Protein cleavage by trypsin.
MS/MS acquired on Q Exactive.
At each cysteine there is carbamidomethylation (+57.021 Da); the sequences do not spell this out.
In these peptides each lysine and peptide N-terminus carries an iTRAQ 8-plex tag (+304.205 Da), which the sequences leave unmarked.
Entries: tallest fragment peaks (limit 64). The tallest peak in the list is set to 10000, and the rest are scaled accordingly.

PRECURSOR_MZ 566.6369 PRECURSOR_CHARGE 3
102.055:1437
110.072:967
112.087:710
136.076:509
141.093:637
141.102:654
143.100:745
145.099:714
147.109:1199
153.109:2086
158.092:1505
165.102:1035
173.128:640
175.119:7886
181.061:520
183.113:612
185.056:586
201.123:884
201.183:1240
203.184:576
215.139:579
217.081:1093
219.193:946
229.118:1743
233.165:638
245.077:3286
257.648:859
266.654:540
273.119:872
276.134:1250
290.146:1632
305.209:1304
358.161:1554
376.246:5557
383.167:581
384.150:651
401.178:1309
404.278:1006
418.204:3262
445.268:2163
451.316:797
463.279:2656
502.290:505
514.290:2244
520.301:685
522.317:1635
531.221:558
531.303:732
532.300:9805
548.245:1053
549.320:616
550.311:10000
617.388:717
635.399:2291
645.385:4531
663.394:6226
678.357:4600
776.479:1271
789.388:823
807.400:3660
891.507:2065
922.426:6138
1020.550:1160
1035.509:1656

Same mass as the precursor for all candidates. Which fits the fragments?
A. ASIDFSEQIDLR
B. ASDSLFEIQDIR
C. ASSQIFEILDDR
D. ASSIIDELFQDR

D fits best.

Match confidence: 99%
Ion assignments:
- Imm-E, 102.055
- Imm-R-17, 112.087
- y1-17, 158.092
- internal SI-28, 173.128
- y1, 175.119
- internal SI-18, 183.113
- internal SI, 201.123
- internal DE-28, 217.081
- internal ID, 229.118
- internal DE, 245.077
- y2-17, 273.119
- internal FQ, 276.134
- y2, 290.146
- internal IDE, 358.161
- b1, 376.246
- y3-17, 401.178
- y3, 418.204
- b2-18, 445.268
- b2, 463.279
- a3, 522.317
- b3-18, 532.300
- y4-17, 548.245
- b3, 550.311
- a4, 635.399
- b4-18, 645.385
- b4, 663.394
- y5, 678.357
- b5, 776.479
- y6-18, 789.388
- y6, 807.400
- b6, 891.507
- y7, 922.426
- b7, 1020.550
- y8, 1035.509